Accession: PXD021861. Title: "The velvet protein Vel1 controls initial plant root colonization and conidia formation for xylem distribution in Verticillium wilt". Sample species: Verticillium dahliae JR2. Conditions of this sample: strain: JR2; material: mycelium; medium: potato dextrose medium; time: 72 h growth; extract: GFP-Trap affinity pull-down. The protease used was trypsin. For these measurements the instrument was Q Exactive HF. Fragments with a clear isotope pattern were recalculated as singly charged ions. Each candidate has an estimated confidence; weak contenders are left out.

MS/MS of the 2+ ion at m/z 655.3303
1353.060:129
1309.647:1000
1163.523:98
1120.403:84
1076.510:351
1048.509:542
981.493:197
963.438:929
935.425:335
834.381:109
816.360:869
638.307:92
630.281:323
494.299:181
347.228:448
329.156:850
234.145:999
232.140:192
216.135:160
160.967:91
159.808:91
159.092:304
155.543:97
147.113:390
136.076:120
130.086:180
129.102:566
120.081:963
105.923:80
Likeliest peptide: (cam)-RDAETWFLSK (70%)
Measured neutral mass: 1308.646 Da
Explained peaks: 147.113 -> y1 | 234.145 -> y2 | 347.228 -> y3 | 494.299 -> y4 | 981.493 -> y8 | 329.156 -> b2 | 630.281 -> b5 | 816.360 -> b6 | 963.438 -> b7 | 1076.510 -> b8 | 129.102 -> y1-H2O | 130.086 -> y1-NH3 | 216.135 -> y2-H2O | 1309.647 -> precursor | 120.081 -> Imm-F | 159.092 -> Imm-W